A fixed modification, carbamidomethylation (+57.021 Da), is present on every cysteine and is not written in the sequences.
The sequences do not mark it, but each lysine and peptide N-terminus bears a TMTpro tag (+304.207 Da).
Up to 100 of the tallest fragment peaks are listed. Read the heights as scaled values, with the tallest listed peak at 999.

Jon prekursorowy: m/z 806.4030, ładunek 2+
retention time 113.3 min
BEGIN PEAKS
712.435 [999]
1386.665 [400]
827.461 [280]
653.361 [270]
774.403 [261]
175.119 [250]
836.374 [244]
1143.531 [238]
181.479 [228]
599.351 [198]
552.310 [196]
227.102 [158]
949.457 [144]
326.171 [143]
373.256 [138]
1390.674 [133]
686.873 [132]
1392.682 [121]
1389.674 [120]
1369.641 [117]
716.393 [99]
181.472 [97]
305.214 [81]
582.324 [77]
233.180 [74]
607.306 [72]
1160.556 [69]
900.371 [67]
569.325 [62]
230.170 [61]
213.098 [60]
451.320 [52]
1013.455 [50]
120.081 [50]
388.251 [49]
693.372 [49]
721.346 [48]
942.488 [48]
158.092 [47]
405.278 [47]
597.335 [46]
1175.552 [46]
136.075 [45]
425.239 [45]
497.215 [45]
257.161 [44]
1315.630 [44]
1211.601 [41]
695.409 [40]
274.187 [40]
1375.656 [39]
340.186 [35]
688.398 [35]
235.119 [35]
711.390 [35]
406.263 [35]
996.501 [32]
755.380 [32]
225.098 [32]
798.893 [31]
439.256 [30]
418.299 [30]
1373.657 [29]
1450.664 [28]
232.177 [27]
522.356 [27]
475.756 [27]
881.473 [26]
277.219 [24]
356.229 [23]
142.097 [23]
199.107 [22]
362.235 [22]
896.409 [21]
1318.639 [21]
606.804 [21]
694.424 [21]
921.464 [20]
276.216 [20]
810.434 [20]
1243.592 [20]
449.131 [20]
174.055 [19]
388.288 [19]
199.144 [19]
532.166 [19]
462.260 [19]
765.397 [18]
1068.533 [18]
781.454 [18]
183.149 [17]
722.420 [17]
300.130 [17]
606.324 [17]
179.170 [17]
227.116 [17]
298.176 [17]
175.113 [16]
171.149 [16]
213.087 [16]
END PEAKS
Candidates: {"M(ox)W(diox)DDLPEVVR": "90%"}
Chemical formula: C64[13C]7H111N15[15N]2O23S
Calculated mass: 1610.7935 Da
Cleavages seen: 8 of 9
Protein match: D-beta-hydroxybutyrate dehydrogenase, mitochondrial (Bdh1, Q80XN0)
Protein positions: 260-269
Order taken from the database: P6-E7
Peak labels: 158.09 -> y_1-NH3, 175.12 -> y_1, 257.16 -> y_2-NH3, 274.19 -> y_2, 305.21 -> intact tag, 326.17 -> internal DLP, 340.19 -> internal LPE, 356.23 -> y_3-NH3, 373.26 -> y_3, 425.24 -> internal PEVV, 439.26 -> internal LPEV, 449.13 -> internal W(diox)DD, 582.32 -> y_5-NH3, 599.35 -> y_5, 606.32 -> b_2-CH4SO, 694.42 -> y_6-H2O, 695.41 -> y_6-NH3, 712.44 -> y_6, 721.35 -> b_3-CH4SO, 774.40 -> precursor-CH4SO 2+, 810.43 -> y_7-NH3, 827.46 -> y_7, 836.37 -> b_4-CH4SO, 900.37 -> b_4, 942.49 -> y_8, 949.46 -> b_5-CH4SO, 1013.46 -> b_5, 1143.53 -> y_9-NH3, 1160.56 -> y_9, 1175.55 -> b_7-CH4SO

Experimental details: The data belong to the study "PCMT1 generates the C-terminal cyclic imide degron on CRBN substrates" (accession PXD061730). Species listed for the study: Homo sapiens and Mus musculus. Experimental condition: run type: fraction series; material: hippocampus; tmt channels: wild type and Crbn knockout mice (4 each); fraction: 4. Protease used: trypsin. Instrument: Orbitrap Eclipse (fragmentation by HCD).